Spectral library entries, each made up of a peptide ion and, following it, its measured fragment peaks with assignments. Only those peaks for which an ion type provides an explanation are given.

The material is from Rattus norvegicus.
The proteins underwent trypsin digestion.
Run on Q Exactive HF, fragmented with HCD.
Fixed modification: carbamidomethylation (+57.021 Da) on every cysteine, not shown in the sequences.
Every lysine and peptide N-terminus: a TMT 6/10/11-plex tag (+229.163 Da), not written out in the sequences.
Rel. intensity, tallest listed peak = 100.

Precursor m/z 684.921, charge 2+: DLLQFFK
120.081	59	imm F
230.171	100	cleaved tag
317.203	19	a1
345.197	30	b1
376.278	48	y1
430.287	87	a2
458.282	20	b2
523.346	19	y2
571.366	31	b3
670.420	17	y3
699.426	21	b4
798.479	19	y4
846.496	10	b5
Probability correct: 0.99